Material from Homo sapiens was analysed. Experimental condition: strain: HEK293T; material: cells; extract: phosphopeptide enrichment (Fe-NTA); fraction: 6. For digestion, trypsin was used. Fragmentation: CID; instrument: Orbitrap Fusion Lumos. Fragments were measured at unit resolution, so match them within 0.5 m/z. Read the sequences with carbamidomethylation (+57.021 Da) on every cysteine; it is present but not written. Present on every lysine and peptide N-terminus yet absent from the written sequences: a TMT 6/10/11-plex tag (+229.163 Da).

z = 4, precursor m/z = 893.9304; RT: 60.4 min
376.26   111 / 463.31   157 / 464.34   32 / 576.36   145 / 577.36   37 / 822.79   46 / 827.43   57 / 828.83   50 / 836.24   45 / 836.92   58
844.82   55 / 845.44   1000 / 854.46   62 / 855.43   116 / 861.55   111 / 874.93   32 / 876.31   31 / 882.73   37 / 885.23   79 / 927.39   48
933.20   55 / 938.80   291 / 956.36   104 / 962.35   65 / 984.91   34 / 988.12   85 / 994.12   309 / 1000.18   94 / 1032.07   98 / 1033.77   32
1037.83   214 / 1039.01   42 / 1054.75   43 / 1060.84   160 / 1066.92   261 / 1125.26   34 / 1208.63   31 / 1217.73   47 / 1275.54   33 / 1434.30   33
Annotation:
y1 +K: 376.26
y2 +S: 463.31
y3 +L: 576.36
b12^2+: 938.80
b14^2+ +PT: 1037.83
b18^2+: 1217.73
b15-98^2+: 1032.07
b18-18^2+: 1208.63
y2 13C: 464.34
y3 13C: 577.36
Suggested sequence: SGT[Phospho]PTQDEMM[Oxidation]DKPTSSSVDTM[Oxidation]SLLSK (toss-up); S[Phospho]GTPTQDEMM[Oxidation]DKPTSSSVDTM[Oxidation]SLLSK (long shot); SGTPT[Phospho]QDEM[Oxidation]MDKPTSSSVDTM[Oxidation]SLLSK (long shot); SGTPT[Phospho]QDEMM[Oxidation]DKPTSSSVDTM[Oxidation]SLLSK (long shot)